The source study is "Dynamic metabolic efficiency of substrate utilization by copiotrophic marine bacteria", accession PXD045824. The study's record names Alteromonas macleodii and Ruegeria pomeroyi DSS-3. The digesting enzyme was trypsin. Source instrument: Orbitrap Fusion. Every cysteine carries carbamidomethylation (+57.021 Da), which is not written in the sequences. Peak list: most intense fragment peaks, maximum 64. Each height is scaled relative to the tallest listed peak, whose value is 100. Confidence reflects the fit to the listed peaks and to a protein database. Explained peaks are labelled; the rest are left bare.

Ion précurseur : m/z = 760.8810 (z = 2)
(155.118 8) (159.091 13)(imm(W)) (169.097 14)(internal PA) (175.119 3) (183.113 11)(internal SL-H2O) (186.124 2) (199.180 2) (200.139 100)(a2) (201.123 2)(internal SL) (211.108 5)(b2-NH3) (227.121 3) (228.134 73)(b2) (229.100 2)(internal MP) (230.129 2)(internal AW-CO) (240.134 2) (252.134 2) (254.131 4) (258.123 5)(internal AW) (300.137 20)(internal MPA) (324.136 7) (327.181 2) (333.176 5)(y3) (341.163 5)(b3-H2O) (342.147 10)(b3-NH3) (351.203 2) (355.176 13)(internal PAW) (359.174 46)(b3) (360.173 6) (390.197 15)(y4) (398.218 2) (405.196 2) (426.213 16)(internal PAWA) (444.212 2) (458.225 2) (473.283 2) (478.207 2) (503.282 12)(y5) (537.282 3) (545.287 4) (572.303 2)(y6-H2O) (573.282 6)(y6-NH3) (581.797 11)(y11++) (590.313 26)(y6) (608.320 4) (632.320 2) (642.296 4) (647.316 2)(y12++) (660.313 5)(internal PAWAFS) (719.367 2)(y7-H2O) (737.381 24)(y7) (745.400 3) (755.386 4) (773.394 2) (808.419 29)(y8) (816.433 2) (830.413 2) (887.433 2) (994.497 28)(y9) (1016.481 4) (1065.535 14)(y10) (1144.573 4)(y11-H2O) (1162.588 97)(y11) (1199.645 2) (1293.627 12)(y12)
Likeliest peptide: NLMPAWAFSLGGEK [99%]
PTMs: none; Formula: C70H105N17O19S; Bond coverage: 10 of 13; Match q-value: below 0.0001; Stretches of unproven order: N1-L2, G12-K14